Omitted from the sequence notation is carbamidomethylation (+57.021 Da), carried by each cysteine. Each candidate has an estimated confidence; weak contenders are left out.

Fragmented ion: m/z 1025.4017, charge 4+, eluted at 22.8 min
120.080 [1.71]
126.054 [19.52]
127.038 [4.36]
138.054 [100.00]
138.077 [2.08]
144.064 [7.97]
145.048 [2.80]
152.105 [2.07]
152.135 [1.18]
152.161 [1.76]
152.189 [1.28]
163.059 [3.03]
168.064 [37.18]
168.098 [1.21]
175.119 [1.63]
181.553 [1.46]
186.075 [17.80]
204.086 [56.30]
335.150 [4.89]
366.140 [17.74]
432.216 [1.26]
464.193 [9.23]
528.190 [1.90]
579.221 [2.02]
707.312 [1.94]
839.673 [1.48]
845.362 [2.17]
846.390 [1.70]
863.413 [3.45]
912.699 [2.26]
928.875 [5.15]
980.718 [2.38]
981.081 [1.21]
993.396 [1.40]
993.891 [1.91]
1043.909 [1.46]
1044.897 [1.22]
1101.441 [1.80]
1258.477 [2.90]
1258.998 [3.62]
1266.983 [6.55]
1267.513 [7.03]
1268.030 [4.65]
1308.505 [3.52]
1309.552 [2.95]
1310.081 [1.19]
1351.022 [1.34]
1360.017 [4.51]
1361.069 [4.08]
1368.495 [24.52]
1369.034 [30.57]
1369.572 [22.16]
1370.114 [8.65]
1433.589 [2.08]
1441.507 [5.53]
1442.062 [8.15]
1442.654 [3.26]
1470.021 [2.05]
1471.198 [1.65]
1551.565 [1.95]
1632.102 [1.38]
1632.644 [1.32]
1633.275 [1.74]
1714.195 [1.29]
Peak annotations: none
Putative IDs: no confident match

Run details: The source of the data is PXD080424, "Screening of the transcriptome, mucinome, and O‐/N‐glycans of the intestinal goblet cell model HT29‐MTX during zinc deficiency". The sample material stems from Homo sapiens. Cleavage enzyme: trypsin. MS2 spectra: HCD, acquired on Orbitrap Eclipse.